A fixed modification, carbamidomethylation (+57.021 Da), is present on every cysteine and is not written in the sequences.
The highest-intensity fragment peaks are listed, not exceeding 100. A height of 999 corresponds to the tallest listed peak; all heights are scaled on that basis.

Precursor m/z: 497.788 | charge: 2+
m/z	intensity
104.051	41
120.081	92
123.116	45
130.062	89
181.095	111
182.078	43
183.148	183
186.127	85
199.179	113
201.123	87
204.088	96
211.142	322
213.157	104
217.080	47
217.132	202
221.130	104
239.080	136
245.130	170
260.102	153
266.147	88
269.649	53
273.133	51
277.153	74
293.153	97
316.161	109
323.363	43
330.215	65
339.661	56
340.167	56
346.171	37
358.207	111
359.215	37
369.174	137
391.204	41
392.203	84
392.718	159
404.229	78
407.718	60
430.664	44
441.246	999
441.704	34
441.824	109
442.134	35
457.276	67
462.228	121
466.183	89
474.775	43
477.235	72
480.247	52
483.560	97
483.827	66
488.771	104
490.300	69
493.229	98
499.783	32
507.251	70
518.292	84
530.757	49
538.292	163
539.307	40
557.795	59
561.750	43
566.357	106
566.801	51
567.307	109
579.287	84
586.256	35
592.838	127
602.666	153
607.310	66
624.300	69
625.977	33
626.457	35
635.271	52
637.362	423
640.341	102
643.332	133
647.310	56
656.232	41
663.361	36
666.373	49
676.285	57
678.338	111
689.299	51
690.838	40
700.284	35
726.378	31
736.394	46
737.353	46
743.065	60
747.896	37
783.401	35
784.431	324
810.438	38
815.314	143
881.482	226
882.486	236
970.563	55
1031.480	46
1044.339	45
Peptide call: IPFVYSLR (strong, 95%)
Modified residues: none; Chemical formula: C49H75N11O11; Calculated monoisotopic mass: 993.5648 Da; Bond coverage: 4 of 7; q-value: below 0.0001; Protein: UDP-glucuronosyltransferase 2B4 (UGT2B4, P06133); Species: Homo sapiens
Peak assignments:
- y4, 538.292
- y4++, 269.649
- y5, 637.362
- y6, 784.431
- y6++, 392.718
- y7, 881.482
- y7++, 441.246
- b2, 211.142
- b3, 358.207
- b4, 457.276
- a2, 183.148
- a3, 330.215
- Imm-F, 120.081
- y7 iso1, 882.486

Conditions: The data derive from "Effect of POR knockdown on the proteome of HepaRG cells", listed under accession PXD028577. Species: Homo sapiens. Sample details: strain: HepaRG; material: differentiated HepaRG cells; genotype: vector control. Digestion protease: trypsin. Acquired on 6550 iFunnel Q-TOF LC/MS.